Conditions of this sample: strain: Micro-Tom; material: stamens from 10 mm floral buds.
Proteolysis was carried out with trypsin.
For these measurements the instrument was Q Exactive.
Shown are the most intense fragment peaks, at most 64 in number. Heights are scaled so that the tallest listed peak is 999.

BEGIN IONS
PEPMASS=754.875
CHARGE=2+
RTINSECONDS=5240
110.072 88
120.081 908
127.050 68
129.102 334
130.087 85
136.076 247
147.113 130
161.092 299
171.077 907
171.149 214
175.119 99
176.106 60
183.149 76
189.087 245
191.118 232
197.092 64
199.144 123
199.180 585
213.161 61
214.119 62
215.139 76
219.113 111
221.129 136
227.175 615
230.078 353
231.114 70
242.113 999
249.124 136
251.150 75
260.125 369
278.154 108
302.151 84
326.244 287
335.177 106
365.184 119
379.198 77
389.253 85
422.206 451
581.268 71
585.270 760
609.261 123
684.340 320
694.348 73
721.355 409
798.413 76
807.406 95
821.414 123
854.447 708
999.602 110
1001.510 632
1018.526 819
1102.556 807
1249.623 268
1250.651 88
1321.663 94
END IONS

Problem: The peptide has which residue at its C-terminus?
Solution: Residue: lysine (K).

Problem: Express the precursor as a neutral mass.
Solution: 1507.735 Da = 2 × (m/z − 1.00728).

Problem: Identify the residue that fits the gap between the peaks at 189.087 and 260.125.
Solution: For a gap of 71.038, the match is alanine (A), with residue mass 71.037.

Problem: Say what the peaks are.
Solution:
147.113,y1
278.154,y2
365.184,y3
422.206,y4
585.270,y5
684.340,y6
854.447,y8
1001.510,y9
1102.556,y10
1249.623,y11
189.087,b2
260.125,b3
129.102,y1-H2O
130.087,y1-NH3
171.077,b2-H2O
242.113,b3-H2O
807.406,b8-H2O
161.092,a2
191.118,internal-AF-CO
213.161,internal-LV
219.113,internal-AF
221.129,internal-FT-CO
231.114,internal-FT-H2O
249.124,internal-FT
120.081,imm(F)
136.076,imm(Y)

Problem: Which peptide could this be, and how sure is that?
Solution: TSAFTFGLVYGSMK
Reliability: confident

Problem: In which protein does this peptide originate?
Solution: Protein Aucsia-2 (Aucsia-2, A0A3Q7FEB6), residues 20 to 33.

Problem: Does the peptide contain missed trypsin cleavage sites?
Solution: None present.

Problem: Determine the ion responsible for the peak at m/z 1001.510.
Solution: The peak at m/z 1001.510 belongs to y9, i.e. the last 9 residues (FGLVYGSMK), charge 1+.

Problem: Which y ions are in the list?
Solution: y1, y2, y3, y4, y5, y6, y8, y9, y10 and y11.